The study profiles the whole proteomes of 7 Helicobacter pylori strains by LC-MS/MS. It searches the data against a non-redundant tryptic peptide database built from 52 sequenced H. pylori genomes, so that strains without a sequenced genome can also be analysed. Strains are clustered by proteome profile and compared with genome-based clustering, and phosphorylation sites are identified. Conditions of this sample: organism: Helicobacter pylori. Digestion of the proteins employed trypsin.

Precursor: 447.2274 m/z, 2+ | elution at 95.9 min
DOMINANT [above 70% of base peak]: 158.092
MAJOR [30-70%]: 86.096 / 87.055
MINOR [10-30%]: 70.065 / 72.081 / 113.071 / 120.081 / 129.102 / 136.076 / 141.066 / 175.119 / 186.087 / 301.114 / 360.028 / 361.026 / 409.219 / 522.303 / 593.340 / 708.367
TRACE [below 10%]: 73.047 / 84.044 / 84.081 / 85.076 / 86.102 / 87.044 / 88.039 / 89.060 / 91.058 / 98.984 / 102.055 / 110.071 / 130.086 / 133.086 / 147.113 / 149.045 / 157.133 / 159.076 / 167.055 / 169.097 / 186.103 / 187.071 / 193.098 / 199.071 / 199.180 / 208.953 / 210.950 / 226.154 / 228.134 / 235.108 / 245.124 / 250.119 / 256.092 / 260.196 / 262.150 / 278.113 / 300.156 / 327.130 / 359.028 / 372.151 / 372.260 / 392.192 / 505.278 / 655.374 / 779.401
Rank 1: (+57.02)-GADALFSR, tentative, 45%; (+57.02)-GADAIFSR, tentative, 45%
The sequence fits with Ile and with Leu.
Neutral mass: 892.440 Da
Annotated peaks, taking the likeliest candidate:
| m/z | ion |
|---|---|
| 175.119 | y1 |
| 262.150 | y2 |
| 409.219 | y3 |
| 522.303 | y4 |
| 593.340 | y5 |
| 708.367 | y6 |
| 779.401 | y7 |
| 186.087 | b2 |
| 301.114 | b3 |
| 372.151 | b4 |
| 245.124 | y2-NH3 |
| 392.192 | y3-NH3 |
| 505.278 | y4-NH3 |
| 87.055 | a1 |
| 158.092 | a2 |
| 159.076 | internal AD-CO |
| 187.071 | internal AD |
| 235.108 | internal FS |
| 300.156 | internal DAL |
| 86.096 | imm L/I |
| 88.039 | imm D |
| 120.081 | imm F |